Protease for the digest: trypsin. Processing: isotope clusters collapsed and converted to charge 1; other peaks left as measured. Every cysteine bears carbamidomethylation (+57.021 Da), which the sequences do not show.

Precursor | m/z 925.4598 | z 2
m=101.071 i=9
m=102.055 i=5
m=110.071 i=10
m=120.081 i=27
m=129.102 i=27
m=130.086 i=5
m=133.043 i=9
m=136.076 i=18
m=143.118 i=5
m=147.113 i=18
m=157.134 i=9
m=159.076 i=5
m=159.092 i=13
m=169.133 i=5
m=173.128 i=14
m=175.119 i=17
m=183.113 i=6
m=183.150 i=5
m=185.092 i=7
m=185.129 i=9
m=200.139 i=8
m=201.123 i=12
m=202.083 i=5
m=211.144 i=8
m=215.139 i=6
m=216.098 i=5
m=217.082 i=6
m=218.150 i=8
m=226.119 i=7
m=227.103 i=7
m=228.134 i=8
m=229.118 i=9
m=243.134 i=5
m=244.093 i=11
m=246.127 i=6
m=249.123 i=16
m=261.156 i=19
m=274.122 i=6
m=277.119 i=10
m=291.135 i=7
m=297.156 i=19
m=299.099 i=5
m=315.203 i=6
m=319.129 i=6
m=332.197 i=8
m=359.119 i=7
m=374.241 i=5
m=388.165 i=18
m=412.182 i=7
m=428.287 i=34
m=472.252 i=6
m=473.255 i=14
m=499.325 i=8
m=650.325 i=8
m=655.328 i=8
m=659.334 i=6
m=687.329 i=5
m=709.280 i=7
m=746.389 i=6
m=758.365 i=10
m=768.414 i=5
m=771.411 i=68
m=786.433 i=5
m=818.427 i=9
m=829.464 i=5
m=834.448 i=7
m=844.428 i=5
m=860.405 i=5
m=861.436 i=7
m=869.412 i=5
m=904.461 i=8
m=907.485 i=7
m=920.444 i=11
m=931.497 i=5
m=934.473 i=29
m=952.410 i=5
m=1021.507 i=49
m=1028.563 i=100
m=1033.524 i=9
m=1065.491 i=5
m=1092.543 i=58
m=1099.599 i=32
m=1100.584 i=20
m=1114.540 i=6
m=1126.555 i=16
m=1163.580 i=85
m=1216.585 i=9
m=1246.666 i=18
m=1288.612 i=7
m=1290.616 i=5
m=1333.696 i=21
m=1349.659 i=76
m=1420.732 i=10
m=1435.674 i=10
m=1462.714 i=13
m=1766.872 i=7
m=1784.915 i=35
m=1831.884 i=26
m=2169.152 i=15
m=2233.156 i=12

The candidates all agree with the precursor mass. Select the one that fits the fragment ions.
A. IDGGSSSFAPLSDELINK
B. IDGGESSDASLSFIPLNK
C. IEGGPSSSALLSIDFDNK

A; IDGGSSSFAPLSDELINK. Count the b and y ions that match: 10 for A, 4 for B and 4 for C.

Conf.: secure
Peak assignments: 1028.563 [y(9)], 1099.599 [y(10)], 129.102 [y(1)-H2O], 120.081 [imm(F)], 1333.696 [y(12)], 261.156 [y(2)], 147.113 [y(1)], 1246.666 [y(11)], 201.123 [a(2)], 1420.732 [y(13)], 818.427 [y(7)], 229.118 [b(2)], 655.328 [internal PLSDEL], 412.182 [b(5)-H2O], 102.055 [imm(E)], 860.405 [y(17)-NH3(2+)], 374.241 [y(3)], 130.086 [y(1)-NH3], 202.083 [internal GGS]